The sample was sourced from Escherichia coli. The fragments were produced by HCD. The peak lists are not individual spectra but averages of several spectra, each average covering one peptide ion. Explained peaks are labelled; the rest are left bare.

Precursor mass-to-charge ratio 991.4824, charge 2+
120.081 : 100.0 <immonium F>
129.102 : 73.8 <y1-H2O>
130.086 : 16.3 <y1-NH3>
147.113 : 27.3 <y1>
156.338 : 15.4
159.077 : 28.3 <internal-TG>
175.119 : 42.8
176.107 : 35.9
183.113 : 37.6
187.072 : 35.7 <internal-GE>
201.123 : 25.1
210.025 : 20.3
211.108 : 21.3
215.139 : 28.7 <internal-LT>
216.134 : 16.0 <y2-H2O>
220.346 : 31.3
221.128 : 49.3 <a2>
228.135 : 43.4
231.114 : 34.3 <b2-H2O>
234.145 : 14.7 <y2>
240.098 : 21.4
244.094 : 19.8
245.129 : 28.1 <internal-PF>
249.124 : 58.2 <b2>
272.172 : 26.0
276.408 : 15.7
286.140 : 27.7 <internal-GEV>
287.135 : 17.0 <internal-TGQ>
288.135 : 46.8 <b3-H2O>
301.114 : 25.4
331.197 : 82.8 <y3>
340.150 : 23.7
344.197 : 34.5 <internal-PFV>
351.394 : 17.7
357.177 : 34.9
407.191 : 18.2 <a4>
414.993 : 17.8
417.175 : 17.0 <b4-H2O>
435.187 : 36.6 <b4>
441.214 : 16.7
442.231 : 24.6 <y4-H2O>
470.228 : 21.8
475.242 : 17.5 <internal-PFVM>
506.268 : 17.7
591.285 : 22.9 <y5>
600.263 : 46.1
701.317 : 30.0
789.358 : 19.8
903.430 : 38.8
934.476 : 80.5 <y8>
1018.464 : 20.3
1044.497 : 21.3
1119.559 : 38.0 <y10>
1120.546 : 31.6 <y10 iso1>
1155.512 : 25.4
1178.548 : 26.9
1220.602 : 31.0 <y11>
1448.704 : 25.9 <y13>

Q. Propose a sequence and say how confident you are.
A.
* FTGEVS[Formyl]LTGQPFVMEPSK (98%)

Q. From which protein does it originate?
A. Elongation factor Ts (tsf, P0A6P1), residues 223 to 240.

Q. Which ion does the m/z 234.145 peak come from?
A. The peak at m/z 234.145 is the ion y2, which here means the last 2 residues (SK), charge 1+.